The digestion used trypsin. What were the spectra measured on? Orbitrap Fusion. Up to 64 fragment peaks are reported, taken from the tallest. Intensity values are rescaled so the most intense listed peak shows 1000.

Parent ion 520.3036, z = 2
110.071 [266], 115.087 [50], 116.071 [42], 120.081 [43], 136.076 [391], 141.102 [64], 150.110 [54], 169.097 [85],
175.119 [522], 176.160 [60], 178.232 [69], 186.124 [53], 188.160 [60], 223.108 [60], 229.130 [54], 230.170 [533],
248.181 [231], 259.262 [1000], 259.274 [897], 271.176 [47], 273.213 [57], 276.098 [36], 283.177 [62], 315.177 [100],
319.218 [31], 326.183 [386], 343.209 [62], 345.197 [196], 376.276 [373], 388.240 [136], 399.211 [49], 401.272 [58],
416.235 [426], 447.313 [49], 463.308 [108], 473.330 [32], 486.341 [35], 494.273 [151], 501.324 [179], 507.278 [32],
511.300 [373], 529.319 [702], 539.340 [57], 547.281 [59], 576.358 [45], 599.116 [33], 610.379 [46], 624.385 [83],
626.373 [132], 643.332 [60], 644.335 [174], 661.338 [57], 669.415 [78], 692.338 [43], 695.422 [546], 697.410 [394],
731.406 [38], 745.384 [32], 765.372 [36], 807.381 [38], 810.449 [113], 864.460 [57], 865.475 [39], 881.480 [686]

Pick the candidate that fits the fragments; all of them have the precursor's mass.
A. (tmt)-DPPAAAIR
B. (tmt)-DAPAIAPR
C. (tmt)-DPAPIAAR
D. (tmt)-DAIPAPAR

Select D ((tmt)-DAIPAPAR).

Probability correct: 90%
Fragment matches: 175.119 = y1 | 229.130 = y2-NH3 | 230.170 = intact tag | 326.183 = y3-NH3 | 343.209 = y3 | 345.197 = b1 | 388.240 = a2 | 416.235 = b2 | 494.273 = y5-NH3 | 501.324 = a3 | 511.300 = y5 | 529.319 = b3 | 624.385 = y6 | 626.373 = b4 | 669.415 = a5 | 695.422 = y7 | 697.410 = b5